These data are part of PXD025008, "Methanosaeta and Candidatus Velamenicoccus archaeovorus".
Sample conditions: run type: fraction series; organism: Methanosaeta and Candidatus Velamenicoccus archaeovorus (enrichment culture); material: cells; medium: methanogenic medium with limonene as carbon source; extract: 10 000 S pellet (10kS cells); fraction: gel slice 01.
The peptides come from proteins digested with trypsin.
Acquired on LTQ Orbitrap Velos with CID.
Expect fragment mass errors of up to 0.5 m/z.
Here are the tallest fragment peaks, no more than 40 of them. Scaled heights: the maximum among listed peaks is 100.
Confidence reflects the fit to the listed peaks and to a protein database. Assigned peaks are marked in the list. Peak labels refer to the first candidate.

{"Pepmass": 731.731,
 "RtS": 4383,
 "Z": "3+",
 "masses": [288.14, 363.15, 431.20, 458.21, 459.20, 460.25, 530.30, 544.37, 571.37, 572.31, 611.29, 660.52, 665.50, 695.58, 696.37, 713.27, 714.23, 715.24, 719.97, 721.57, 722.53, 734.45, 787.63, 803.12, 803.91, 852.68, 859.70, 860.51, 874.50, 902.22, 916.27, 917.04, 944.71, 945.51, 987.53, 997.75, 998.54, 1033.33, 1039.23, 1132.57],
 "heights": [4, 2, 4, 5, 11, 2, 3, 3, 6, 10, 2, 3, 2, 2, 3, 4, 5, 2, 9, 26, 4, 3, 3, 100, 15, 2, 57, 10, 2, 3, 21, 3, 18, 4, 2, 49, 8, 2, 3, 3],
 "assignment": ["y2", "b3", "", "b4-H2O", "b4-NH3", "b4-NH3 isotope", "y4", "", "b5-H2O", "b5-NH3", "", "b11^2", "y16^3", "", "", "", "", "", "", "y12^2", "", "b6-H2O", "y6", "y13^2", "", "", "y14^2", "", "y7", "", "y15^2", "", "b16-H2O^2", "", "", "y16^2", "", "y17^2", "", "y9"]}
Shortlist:
- QAYLIYPLVEESEKLELR - almost certain, 99%
Chemical formula: C101H161N23O31
Matched intensity: 80%
Backbone bonds with an ion: 11 of 17
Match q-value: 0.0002
Precursor neutral mass: 2192.171 Da
Order not shown by the fragments: P7-V9, E13-K14, L15-E16, L17-R18